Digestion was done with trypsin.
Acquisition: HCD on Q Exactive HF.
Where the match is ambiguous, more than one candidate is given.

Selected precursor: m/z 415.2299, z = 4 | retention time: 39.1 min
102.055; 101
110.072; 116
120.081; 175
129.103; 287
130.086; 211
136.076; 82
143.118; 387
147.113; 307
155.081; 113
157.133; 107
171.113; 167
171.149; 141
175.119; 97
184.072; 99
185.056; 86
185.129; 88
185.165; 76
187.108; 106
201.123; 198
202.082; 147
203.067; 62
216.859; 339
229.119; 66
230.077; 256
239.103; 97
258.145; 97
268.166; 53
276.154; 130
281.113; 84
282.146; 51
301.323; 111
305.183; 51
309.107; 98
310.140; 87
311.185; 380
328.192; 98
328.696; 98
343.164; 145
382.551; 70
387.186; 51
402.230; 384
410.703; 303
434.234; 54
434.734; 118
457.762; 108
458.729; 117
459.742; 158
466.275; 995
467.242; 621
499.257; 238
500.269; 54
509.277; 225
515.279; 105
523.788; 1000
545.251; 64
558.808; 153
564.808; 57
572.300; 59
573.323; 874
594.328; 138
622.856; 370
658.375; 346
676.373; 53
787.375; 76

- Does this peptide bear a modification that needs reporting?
  No, none.

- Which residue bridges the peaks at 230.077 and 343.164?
  The separation is 113.087, consistent with leucine or isoleucine (L/I) at residue mass 113.084.

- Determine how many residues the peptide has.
  It contains 15 residues.

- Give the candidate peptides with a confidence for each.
  #1 NDLAVVDVRTGTNRK 99%

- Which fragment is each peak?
  147.113 y1
676.373 y6
466.275 y8++
311.185 y8+++
523.788 y9++
573.323 y10++
382.551 y10+++
622.856 y11++
658.375 y12++
230.077 b2
343.164 b3
129.103 y1-H2O
130.086 y1-NH3
457.762 y8-NH3++
515.279 y9-NH3++
564.808 y10-NH3++
594.328 b6-H2O
202.082 a2
143.118 internal AV-CO
157.133 internal LA-CO
171.113 internal AV
185.129 internal LA
201.123 internal DL-CO
229.119 internal DL